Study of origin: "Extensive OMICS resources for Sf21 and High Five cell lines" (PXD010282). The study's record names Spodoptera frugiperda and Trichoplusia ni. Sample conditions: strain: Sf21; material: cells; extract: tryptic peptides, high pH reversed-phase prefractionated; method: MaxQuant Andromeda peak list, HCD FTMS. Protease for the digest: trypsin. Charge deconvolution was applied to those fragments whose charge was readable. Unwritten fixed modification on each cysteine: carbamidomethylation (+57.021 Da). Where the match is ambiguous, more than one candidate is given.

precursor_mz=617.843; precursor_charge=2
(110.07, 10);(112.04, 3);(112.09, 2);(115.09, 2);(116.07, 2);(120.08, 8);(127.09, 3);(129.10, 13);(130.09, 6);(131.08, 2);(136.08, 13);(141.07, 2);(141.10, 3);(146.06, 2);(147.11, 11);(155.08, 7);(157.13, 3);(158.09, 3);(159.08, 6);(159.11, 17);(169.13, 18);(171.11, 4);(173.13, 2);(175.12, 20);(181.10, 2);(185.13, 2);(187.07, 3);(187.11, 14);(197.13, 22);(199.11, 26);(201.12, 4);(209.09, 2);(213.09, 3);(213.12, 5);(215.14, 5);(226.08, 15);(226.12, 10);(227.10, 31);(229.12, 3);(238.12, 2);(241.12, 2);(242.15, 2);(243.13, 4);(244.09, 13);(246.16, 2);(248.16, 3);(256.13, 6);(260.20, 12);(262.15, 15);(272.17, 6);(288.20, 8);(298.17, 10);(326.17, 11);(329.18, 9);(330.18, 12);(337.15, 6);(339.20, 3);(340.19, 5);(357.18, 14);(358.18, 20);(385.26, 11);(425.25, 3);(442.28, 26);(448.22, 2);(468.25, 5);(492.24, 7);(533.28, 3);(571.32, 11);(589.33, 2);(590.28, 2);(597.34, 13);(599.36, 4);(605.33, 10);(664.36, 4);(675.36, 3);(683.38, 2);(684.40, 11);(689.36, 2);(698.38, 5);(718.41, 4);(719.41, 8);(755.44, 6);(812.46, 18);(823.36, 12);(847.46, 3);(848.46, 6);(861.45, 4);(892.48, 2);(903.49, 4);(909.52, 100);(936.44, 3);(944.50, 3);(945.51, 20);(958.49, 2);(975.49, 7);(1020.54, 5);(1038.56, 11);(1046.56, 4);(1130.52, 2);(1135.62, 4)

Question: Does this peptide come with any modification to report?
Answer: Negative.

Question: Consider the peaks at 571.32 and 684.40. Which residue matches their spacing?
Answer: Gap 113.08: leucine or isoleucine (L/I), residue mass 113.08.

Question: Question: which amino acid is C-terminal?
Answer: Arginine (R)

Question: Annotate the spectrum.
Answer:
175.12 y1
246.16 y2
442.28 y4
571.32 y5
684.40 y6
755.44 y7
812.46 y8
909.52 y9
1038.56 y10
1135.62 y11
197.13 b2
326.17 b3
158.09 y1-NH3
425.25 y4-NH3
892.48 y9-NH3
169.13 a2
298.17 a3
226.12 internal PGA
242.15 internal GAL
339.20 internal PGAL
340.19 internal LEP
468.25 internal PGALE
112.09 imm(R-NH3)

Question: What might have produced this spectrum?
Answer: VPEPGALEPVAR
Posterior probability: 99%

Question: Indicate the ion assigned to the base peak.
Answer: m/z 909.52: y9, the last 9 residues (PGALEPVAR), charge 1+.

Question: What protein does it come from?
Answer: Programmed cell death 6-interacting protein (LOC118270106, A0A9R0D651, Spodoptera frugiperda), residues 321 to 332; it is shared, with other genes numbering 1.

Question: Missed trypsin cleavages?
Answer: There are none.